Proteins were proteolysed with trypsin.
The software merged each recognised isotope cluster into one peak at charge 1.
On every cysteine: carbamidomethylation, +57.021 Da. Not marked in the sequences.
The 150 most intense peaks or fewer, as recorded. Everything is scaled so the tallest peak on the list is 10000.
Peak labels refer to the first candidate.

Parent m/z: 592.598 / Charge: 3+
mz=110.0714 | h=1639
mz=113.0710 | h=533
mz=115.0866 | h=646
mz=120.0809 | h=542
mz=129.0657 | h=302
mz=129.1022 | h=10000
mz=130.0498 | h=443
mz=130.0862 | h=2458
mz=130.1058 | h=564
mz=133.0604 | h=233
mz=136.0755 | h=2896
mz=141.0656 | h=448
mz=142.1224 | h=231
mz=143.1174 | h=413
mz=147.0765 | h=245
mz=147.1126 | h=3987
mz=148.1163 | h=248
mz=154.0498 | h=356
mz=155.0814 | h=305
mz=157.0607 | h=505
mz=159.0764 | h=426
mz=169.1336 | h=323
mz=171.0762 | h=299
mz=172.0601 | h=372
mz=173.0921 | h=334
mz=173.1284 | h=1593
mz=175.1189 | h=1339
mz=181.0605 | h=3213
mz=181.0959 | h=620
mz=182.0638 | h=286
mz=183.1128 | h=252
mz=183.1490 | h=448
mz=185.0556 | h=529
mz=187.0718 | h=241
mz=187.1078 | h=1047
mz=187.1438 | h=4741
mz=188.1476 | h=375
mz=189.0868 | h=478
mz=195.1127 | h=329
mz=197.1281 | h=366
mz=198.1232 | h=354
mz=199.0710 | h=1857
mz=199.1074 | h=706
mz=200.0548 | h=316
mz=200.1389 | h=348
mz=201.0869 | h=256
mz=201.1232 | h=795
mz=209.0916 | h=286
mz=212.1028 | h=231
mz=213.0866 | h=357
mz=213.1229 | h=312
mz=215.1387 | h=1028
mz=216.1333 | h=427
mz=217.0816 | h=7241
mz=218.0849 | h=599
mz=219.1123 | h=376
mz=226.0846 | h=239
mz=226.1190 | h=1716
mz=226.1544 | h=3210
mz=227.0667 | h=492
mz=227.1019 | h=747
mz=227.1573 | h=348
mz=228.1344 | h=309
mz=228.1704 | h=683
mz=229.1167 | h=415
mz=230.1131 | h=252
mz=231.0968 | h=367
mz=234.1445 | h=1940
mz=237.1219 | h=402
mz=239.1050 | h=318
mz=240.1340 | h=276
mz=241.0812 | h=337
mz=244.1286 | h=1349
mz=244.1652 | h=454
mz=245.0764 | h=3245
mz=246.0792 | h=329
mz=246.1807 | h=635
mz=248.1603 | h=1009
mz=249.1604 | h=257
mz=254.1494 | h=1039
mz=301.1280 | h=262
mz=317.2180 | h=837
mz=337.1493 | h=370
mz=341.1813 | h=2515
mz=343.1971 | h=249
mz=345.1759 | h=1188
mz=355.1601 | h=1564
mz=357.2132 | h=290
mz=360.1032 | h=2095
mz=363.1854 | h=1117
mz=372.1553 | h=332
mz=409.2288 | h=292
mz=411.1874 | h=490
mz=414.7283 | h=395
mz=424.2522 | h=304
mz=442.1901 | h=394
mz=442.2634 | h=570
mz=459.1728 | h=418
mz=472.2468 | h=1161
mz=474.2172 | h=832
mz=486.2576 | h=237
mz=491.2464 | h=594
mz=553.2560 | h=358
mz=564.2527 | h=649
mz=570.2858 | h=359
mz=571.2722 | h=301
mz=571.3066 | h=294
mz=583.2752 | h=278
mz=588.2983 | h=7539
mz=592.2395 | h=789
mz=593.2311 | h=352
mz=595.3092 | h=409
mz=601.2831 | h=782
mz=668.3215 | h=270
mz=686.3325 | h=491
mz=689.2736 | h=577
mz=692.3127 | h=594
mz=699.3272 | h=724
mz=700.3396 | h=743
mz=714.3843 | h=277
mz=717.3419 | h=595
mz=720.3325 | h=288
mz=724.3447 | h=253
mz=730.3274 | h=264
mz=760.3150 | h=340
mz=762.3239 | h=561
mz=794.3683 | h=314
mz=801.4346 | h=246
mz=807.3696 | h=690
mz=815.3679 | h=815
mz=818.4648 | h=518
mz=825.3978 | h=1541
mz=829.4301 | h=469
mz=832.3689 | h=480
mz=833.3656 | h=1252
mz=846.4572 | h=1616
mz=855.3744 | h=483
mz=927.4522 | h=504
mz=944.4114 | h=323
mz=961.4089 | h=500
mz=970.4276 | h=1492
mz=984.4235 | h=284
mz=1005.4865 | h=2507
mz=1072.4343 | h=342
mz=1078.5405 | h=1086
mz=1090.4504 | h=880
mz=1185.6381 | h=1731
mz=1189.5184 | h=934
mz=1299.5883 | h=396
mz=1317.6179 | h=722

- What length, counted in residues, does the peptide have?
  Residue count: 15.

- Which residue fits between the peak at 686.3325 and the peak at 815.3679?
  The peaks are 129.0354 apart, matching glutamate (E) with residue mass 129.0426.

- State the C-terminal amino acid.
  Lysine, K.

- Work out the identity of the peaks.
  y1-H2O+: 129.1022
y1-NH3+: 130.0862
y1-H2O+ iso1: 130.1058
y1+: 147.1126
y1+ iso1: 148.1163
y3-H2O++: 173.0921
y2-H2O+: 216.1333
a2+: 217.0816
a2+ iso1: 218.0849
b2-H2O+: 227.0667
y2+: 234.1445
y4-H2O++: 237.1219
b2+: 245.0764
b2+ iso1: 246.0792
int. EPQ-H2O: 337.1493
int. DVK: 343.1971
y3-H2O+: 345.1759
int. EPQ: 355.1601
int. KVE: 357.2132
b3+: 360.1032
y3+: 363.1854
int. PQES: 442.1901
int. DVKV: 442.2634
b4+: 459.1728
y4-NH3+: 474.2172
int. KVEE: 486.2576
y4+: 491.2464
y5-H2O+: 570.2858
y5-NH3+: 571.2722
y5+: 588.2983
b6-H2O+: 668.3215
b6+: 686.3325
y6-H2O+: 699.3272
y12-NH3++: 700.3396
y6+: 717.3419
b7+: 815.3679
y7+: 832.3689
b8+: 944.4114
y8+: 961.4089
y9-H2O+: 1072.4343
y9+: 1090.4504
y10+: 1189.5184
y11+: 1317.6179

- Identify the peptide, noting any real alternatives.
  DEDVKVEEDEPQESK
Conf.: confident
Lower-ranked matches: none found

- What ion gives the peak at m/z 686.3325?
  The m/z 686.3325 peak is b6+, meaning the first 6 residues (DEDVKV), charge 1+.

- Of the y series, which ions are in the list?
  y1, y2, y3, y4, y5, y6, y7, y8, y9, y10 and y11.

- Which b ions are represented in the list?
  b2, b3, b4, b6, b7 and b8.

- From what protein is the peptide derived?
  Probable ATP-dependent RNA helicase DDX23 (LOC118262377, A0A2H1VT46, Spodoptera frugiperda), residues 164 to 178.